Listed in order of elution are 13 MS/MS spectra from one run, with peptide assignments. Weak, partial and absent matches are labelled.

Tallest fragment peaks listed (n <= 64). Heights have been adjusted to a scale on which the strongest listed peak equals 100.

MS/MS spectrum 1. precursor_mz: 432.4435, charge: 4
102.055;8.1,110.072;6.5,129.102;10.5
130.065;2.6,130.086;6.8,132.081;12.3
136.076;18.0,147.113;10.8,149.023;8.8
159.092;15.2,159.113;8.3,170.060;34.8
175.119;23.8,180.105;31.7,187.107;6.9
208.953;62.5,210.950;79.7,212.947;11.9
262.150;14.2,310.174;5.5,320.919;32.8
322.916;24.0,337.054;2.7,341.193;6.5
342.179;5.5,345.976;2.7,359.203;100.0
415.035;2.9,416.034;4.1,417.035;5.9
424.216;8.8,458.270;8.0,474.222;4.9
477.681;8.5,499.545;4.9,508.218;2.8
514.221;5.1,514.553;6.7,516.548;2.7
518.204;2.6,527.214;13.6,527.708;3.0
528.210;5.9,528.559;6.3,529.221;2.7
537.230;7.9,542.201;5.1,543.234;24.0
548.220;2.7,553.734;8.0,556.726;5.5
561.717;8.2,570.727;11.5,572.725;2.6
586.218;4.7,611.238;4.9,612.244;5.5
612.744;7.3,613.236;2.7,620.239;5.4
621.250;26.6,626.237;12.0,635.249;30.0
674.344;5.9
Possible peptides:
1. VSTVTTHSSDSEVPSR and a calcium ion in place of two protons (+37.947 Da), position not fixed by the fragments	probable
Interpreted peaks: {"359.203": "y3", "180.105": "y3²⁺", "635.249": "b12²⁺", "543.234": "y15³⁺", "175.119": "y1", "262.150": "y2", "527.214": "b10²⁺", "626.237": "b12-H2O²⁺", "570.727": "b11²⁺", "159.113": "a2", "561.717": "b11-H2O²⁺", "102.055": "imm. E", "458.270": "y4", "187.107": "b2", "514.553": "y14³⁺ 13C", "110.072": "imm. H", "341.193": "y3-H2O", "674.344": "y6", "342.179": "y3-NH3", "514.221": "y14³⁺", "611.238": "y11-H2O²⁺", "518.204": "b10-H2O²⁺"}

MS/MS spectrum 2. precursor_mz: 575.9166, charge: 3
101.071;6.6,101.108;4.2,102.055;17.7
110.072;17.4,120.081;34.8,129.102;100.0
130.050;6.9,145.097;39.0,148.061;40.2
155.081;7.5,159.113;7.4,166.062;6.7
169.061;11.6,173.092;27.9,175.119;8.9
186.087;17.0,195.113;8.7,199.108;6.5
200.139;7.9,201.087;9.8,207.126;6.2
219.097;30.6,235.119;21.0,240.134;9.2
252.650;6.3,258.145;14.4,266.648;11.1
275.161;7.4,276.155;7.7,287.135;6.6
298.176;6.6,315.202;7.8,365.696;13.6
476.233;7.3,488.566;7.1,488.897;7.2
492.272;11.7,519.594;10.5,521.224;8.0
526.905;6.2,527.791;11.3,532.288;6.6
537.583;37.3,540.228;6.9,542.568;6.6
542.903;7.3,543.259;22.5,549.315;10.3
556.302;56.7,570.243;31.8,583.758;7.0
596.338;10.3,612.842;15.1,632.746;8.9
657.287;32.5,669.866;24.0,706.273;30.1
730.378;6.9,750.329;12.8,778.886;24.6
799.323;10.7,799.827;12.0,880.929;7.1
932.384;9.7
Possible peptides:
1. KSVPHFS[Phospho]EEEKEAE	likely
Interpreted peaks: {"148.061": "y1", "120.081": "imm. F", "657.287": "y11-H3PO4²⁺", "570.243": "precursor-NH3³⁺", "219.097": "y2", "706.273": "y11²⁺", "543.259": "precursor-H3PO4³⁺", "102.055": "imm. E", "110.072": "imm. H", "750.329": "y13-H3PO4²⁺", "799.827": "y13²⁺ 13C", "266.648": "b5-NH3²⁺", "799.323": "y13²⁺", "549.315": "b5", "201.087": "y2-H2O", "932.384": "y8-H3PO4", "315.202": "b3", "275.161": "b5²⁺", "476.233": "y4", "540.228": "y9-H3PO4²⁺", "130.050": "y1-H2O", "298.176": "b3-NH3", "532.288": "b5-NH3", "199.108": "b2-NH3", "101.108": "a1"}

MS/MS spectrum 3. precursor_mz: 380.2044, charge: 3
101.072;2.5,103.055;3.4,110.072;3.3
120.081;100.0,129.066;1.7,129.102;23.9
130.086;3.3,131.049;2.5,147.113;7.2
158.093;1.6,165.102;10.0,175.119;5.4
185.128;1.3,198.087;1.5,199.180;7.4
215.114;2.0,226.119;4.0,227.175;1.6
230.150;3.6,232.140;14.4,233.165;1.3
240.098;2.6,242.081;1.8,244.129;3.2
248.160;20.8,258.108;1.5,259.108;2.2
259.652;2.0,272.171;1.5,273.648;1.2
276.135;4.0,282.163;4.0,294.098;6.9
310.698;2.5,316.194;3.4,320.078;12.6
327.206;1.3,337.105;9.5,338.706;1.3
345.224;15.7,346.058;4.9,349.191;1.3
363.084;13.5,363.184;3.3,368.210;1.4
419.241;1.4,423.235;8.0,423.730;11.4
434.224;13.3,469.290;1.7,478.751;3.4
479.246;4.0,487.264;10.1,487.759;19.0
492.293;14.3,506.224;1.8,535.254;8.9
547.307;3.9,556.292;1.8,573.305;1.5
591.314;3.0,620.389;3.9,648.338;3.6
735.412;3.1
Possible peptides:
1. FQQDKFLGR	confident
Interpreted peaks: {"120.081": "imm. F", "487.759": "y8-NH3²⁺", "345.224": "y3", "232.140": "y2", "492.293": "y4", "423.730": "y7-NH3²⁺", "487.264": "y8-H2O²⁺", "423.235": "y7-H2O²⁺", "175.119": "y1", "276.135": "b2", "620.389": "y5", "244.129": "internal-DK", "735.412": "y6", "101.072": "imm. Q", "310.698": "y5²⁺", "259.108": "b2-NH3", "215.114": "y2-NH3", "158.093": "y1-NH3", "368.210": "y6²⁺"}

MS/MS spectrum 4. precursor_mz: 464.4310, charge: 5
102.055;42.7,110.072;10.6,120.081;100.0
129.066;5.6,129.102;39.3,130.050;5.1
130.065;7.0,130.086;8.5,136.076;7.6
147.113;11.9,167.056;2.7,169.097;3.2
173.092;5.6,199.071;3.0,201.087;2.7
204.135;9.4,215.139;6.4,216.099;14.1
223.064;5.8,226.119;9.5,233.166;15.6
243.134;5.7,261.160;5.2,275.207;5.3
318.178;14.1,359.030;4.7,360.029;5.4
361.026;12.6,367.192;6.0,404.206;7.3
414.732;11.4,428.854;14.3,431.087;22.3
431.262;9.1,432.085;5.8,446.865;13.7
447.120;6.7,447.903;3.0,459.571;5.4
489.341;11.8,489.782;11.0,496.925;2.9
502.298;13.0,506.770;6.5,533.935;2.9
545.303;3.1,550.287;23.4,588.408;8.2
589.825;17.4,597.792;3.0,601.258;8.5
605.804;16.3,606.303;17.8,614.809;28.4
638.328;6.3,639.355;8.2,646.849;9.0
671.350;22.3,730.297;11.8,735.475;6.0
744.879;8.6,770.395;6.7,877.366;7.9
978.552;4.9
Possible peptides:
1. VNKDNEEFLESNKMHAINGK selected as M+1	probable
Interpreted peaks: {"120.081": "imm. F", "102.055": "imm. E", "129.102": "y1-H2O", "614.809": "y11²⁺", "550.287": "y10²⁺", "671.350": "y12²⁺", "606.303": "y11-H2O²⁺ 13C", "605.804": "y11-H2O²⁺", "233.166": "internal-FL-CO", "318.178": "y3", "502.298": "y5", "147.113": "y1", "110.072": "imm. H", "204.135": "y2", "431.262": "y4", "744.879": "y13²⁺", "130.086": "y1-NH3", "639.355": "y6", "770.395": "y7", "506.770": "y9²⁺", "215.139": "internal-LE-CO", "367.192": "y10³⁺", "243.134": "internal-LE", "261.160": "internal-FL", "447.903": "y12³⁺", "496.925": "y13³⁺"}

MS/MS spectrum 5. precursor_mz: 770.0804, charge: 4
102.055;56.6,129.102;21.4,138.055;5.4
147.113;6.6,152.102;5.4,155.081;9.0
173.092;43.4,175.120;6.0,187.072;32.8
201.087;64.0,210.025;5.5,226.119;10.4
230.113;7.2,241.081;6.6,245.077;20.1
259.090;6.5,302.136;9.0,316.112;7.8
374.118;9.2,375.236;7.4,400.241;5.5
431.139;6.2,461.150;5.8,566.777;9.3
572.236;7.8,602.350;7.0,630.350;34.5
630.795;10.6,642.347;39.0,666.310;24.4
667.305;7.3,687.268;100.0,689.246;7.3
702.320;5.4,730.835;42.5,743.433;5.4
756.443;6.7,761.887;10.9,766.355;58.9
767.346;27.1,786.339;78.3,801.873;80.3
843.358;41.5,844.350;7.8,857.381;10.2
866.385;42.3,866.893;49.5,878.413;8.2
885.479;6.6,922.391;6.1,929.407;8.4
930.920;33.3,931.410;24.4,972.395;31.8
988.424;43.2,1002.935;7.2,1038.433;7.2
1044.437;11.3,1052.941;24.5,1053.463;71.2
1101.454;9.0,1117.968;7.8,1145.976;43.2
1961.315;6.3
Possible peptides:
1. RGGGEDDVGEEDEEAAEAEAEAEEAERAR selected as M+1	confident
Interpreted peaks: {"687.268": "b7", "801.873": "y15²⁺", "786.339": "b8", "201.087": "internal-EA", "766.355": "y14²⁺", "102.055": "imm. E", "866.893": "y16²⁺ 13C", "173.092": "internal-EA-CO", "1145.976": "y21²⁺", "988.424": "y18²⁺", "730.835": "y13²⁺", "866.385": "y16²⁺", "843.358": "b9", "930.920": "y17²⁺", "187.072": "internal-GE", "972.395": "b10", "1052.941": "y19²⁺", "666.310": "y12²⁺", "245.077": "internal-ED", "1044.437": "y19-NH3²⁺", "630.795": "y11²⁺", "857.381": "y16-H2O²⁺", "374.118": "internal-EED", "1101.454": "b11", "572.236": "b6", "316.112": "internal-GEE", "241.081": "internal-EE-H2O", "259.090": "internal-EE", "431.139": "internal-GEED", "922.391": "y17-NH3²⁺", "175.120": "y1"}

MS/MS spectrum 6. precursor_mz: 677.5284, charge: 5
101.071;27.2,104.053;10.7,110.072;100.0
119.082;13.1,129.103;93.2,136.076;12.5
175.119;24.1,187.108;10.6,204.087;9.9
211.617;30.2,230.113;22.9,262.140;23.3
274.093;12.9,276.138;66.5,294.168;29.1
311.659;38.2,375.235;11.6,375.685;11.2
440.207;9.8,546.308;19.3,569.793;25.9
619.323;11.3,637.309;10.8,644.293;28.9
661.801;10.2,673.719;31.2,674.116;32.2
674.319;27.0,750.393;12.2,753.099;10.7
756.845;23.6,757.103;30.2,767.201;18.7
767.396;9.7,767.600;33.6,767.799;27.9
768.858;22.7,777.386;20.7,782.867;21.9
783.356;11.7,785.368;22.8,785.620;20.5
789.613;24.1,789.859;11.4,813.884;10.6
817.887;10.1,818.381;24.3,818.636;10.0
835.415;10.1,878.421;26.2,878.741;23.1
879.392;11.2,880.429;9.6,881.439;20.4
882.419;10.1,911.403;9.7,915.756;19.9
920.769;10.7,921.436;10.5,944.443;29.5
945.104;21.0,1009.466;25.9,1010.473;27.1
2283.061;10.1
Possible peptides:
1. RHQEAQEACSSQGLILHGSGMLLPCGSDRFR	possible
Interpreted peaks: {"110.072": "imm. H", "276.138": "b4²⁺", "311.659": "b5²⁺", "674.116": "precursor-NH3⁵⁺", "211.617": "b3²⁺", "294.168": "b2", "101.071": "imm. Q", "674.319": "precursor-NH3⁵⁺ 13C", "175.119": "y1", "878.741": "y25³⁺", "945.104": "y27³⁺", "879.392": "b7", "375.685": "b6²⁺", "104.053": "imm. M", "921.436": "y26³⁺", "440.207": "b7²⁺"}

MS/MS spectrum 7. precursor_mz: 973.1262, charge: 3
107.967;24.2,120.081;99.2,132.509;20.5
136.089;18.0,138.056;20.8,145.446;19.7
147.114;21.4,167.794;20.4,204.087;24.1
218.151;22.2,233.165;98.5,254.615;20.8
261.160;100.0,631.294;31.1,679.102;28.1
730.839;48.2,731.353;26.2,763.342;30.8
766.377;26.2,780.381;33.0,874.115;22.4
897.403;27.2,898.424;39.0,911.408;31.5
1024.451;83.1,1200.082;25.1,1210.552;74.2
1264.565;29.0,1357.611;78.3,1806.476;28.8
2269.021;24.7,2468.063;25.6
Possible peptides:
1. FLEEAKNHYQAEVFSVNFAESEEAK selected as M+1	likely
2. FLEEAKN[Deamidated]HYQAEVFSVNFAESEEAK	unlikely
The 1 Da shift has two readings: isotope or deamidation.
Interpreted peaks (top candidate): {"261.160": "b2", "120.081": "imm. F", "233.165": "a2", "1024.451": "y9", "1357.611": "y12", "1210.552": "y11", "730.839": "b12²⁺", "780.381": "b13²⁺", "763.342": "y7", "218.151": "y2", "147.114": "y1"}

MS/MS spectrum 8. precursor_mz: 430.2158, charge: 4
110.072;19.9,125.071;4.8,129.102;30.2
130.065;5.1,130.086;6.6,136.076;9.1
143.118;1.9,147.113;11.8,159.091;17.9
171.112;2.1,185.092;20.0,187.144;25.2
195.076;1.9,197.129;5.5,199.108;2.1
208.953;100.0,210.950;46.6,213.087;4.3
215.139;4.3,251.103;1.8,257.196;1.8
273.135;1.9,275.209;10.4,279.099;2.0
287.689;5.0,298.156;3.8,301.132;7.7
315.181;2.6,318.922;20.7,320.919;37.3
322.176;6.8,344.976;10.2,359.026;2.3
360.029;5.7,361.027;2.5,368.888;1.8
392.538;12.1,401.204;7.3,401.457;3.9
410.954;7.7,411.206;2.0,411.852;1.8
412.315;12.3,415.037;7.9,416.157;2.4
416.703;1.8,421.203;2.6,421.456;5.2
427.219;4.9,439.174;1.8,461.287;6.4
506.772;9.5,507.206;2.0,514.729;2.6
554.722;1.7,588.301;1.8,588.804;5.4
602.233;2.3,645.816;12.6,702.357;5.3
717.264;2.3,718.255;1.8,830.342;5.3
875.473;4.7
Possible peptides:
1. DPTLDYHWDLWKK selected as M+1	confident
Interpreted peaks: {"129.102": "y1-H2O", "185.092": "a2", "110.072": "imm. H", "159.091": "imm. W", "645.816": "y9²⁺", "392.538": "y8³⁺", "147.113": "y1", "275.209": "y2", "506.772": "y7²⁺", "136.076": "imm. Y", "130.086": "y1-NH3", "461.287": "y3", "588.804": "y8²⁺ 13C", "702.357": "y10²⁺", "287.689": "y4²⁺", "427.219": "b4", "875.473": "y6", "213.087": "b2", "514.729": "b8²⁺", "416.157": "internal-DYH", "602.233": "internal-DYHW", "195.076": "b2-H2O", "257.196": "y2-H2O", "439.174": "internal-HWD", "588.301": "y8²⁺"}

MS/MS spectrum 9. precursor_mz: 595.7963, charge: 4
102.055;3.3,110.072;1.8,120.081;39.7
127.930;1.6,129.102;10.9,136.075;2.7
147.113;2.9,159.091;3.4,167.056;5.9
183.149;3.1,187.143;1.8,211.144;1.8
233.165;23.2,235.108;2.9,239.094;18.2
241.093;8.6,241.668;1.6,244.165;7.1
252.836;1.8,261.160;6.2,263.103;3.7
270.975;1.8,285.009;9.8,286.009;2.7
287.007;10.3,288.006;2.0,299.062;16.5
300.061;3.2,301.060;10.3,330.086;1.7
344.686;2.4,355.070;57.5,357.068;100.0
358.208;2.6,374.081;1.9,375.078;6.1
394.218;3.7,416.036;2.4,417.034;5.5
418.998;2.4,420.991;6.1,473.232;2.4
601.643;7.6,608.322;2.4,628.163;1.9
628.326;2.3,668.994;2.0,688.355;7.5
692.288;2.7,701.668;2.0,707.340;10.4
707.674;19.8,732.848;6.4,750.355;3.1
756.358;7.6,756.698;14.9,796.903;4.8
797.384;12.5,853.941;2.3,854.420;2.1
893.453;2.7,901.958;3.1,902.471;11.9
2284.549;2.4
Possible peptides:
1. LFDSDPITVVLPEEVSKDNPK, carrying a calcium ion in place of two protons (+37.947 Da) at an undetermined site	probable
Interpreted peaks: {"120.081": "imm. F", "233.165": "a2", "707.674": "y19³⁺ 13C", "756.698": "y20³⁺ 13C", "129.102": "y1-H2O", "707.340": "y19³⁺", "601.643": "y16³⁺", "756.358": "y20³⁺", "688.355": "y6", "244.165": "y2", "261.160": "b2", "796.903": "y14²⁺", "394.218": "y7²⁺", "102.055": "imm. E", "901.958": "y16²⁺", "147.113": "y1", "893.453": "y16-NH3²⁺", "358.208": "y3", "344.686": "y6²⁺", "473.232": "y4", "668.994": "y18³⁺"}

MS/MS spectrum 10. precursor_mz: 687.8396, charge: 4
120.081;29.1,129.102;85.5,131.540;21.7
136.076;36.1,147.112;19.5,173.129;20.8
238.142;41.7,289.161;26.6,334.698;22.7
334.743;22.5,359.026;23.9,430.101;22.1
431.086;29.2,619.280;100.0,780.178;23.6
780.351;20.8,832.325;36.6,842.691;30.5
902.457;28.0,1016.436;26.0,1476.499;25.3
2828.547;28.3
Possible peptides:
1. KDADEGDTLANSSDLLKELLGTGDNR selected as M+1	possible
2. KDADEGDTLAN[Deamidated]SSDLLKELLGTGDNR	unlikely
The 1 Da shift has two readings: isotope or deamidation.
Interpreted peaks (top candidate): {"619.280": "y6", "832.325": "b8", "289.161": "y2", "1016.436": "b10"}

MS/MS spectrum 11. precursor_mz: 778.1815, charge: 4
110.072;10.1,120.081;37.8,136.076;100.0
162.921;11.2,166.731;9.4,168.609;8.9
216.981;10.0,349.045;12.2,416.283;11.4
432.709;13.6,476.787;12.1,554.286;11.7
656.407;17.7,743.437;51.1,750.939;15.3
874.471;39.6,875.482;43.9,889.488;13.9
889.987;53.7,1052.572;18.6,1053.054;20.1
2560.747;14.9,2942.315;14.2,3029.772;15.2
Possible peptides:
1. LAQIHIPRLSISGNYNLETLMSPLGITR selected as M+2	possible
2. LAQIHIPRLSISGNYN[Deamidated]LETLMSPLGITR selected as M+1	unlikely
The 1 Da shift has two readings: isotope or deamidation.
Interpreted peaks (top candidate): {"136.076": "imm. Y", "889.987": "b16²⁺ 13C", "743.437": "y7", "875.482": "y8 13C", "874.471": "y8", "1052.572": "b19-NH3²⁺", "656.407": "y6", "750.939": "b14²⁺", "889.488": "b16²⁺", "110.072": "imm. H"}

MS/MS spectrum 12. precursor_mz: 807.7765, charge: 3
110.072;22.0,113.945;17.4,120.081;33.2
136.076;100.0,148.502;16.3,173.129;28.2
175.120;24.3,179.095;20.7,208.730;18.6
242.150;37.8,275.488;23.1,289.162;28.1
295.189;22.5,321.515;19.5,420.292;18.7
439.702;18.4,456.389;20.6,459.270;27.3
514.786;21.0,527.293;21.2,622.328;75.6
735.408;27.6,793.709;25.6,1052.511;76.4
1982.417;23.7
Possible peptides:
1. IQTDSKALVALGAVDMALYAVGGR selected as M+2	probable
Interpreted peaks: {"136.076": "imm. Y", "1052.511": "y10", "622.328": "y6", "242.150": "b2", "289.162": "y3", "735.408": "y7", "459.270": "y5", "175.120": "y1"}

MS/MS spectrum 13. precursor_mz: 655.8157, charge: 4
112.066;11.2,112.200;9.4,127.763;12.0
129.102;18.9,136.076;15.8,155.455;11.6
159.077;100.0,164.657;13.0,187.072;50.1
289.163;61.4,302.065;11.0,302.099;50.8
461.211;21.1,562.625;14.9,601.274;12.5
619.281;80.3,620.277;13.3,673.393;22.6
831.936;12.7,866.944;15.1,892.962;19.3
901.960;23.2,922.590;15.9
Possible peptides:
1. DADEGDTLANSSDLLKELLGTGDNR selected as M+1	probable
Interpreted peaks: {"159.077": "a2", "619.281": "y6", "289.163": "y2", "302.099": "b3", "187.072": "b2", "901.960": "y17²⁺", "461.211": "y4", "892.962": "y17-H2O²⁺", "601.274": "y6-H2O"}

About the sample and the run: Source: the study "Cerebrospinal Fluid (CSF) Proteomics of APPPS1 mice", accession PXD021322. Biological source: Mus musculus. The study explores proteome changes in the cerebrospinal fluid of APPPS1 transgenic mice, a model of β-amyloidosis, across age and disease. The aim is to relate cerebrospinal fluid protein changes to disease-state microglia signatures. 5 µL CSF denatured in urea/thiourea, reduced with DTT, alkylated with IAA, digested with LysC and trypsin, desalted on C18 StageTips; label-free 270 min nanoLC on 50 cm PepMap C18, Q Exactive top-10 DDA, two technical replicates. The sample: material: cerebrospinal fluid; time: adult. The digesting enzyme was trypsin. MS instrument: Q Exactive | fragmentation: HCD.